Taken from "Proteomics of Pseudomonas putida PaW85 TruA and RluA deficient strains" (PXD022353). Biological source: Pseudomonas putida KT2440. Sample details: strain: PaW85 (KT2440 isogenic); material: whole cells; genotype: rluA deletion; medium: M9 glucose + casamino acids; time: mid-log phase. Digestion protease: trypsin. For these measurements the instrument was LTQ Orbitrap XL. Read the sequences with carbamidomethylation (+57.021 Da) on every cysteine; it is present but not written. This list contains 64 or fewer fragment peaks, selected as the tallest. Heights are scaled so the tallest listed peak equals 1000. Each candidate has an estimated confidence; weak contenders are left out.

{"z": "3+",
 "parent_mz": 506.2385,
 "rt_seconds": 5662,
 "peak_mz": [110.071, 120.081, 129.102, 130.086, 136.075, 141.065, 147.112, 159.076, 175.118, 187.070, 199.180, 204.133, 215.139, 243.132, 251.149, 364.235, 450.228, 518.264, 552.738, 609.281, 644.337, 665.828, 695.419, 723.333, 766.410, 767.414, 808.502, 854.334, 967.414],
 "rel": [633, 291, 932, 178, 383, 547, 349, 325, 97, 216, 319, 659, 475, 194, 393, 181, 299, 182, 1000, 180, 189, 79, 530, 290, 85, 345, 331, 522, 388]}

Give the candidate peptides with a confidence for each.
ADIIHICDETSSR, very strong

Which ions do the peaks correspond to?
imm H	110.071
a2	159.076
y1	175.118
b2	187.070
internal IIH	364.235
y4	450.228
y9++	552.738
y10++	609.281
y11++	665.828
y12++	723.333
y7	854.334
y8	967.414

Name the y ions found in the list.
y1, y4, y7, y8, y9, y10, y11 and y12.